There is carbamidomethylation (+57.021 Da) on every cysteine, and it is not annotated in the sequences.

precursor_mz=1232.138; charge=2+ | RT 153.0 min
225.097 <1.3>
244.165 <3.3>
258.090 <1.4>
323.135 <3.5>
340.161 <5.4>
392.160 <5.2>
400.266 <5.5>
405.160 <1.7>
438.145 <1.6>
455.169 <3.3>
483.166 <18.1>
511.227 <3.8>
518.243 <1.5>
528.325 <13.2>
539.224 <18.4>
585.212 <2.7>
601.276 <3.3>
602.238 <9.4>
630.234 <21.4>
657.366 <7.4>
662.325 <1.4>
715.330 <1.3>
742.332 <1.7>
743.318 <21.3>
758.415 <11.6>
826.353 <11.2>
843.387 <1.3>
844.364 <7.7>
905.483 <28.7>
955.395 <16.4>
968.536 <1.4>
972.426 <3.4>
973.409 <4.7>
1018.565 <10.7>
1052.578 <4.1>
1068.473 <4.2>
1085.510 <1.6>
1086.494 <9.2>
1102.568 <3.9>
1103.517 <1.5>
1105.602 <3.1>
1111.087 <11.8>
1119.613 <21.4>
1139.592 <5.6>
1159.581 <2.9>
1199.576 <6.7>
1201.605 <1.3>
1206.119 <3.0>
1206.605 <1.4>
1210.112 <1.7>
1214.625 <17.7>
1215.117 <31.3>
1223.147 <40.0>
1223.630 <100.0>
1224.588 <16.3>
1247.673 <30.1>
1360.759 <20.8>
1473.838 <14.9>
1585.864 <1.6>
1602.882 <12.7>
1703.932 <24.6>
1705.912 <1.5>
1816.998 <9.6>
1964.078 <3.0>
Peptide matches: none found
Measured neutral mass: 2462.261 Da

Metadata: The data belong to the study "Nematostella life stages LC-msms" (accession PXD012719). Source species: Nematostella vectensis. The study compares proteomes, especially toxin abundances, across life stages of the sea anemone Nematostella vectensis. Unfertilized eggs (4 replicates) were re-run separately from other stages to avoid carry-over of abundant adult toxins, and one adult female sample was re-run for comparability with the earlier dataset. Protein cleavage by trypsin. Fragmentation was carried out by HCD, with Q Exactive as the instrument.